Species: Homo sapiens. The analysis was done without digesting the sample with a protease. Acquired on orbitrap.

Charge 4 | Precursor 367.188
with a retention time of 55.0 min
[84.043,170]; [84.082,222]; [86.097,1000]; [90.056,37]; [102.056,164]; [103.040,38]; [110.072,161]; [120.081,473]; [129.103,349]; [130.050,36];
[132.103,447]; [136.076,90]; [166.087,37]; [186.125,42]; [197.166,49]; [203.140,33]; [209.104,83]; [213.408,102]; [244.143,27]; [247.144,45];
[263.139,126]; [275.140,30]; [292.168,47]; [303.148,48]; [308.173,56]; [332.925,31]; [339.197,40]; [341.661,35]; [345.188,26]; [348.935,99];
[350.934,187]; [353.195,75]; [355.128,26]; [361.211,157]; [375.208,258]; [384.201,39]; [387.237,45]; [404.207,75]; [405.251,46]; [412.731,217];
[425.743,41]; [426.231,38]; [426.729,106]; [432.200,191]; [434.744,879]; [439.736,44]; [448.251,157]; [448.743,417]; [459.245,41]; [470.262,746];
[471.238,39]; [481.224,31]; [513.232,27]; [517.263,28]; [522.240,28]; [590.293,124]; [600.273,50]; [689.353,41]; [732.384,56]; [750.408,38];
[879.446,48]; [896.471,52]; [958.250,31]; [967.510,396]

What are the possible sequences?
1) KYLEENVMRHF (prob. 99%)

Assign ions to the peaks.
Imm-E-H2O (84.043); Imm-K-NH3 (84.082); Imm-L/I (86.097); Imm-E (102.056); Imm-H (110.072); Imm-F (120.081); Imm-Y (136.076); y1 (166.087); b2-NH3 (275.140); b2 (292.168); y2 (303.148); y5(2+) (345.188); b3-H2O (387.237); b3 (405.251); y3 (459.245); b4-NH3 (517.263); y8-H2O(2+) (522.240); y4 (590.293); y5 (689.353)

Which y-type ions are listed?
y1, y2, y3, y4 and y5.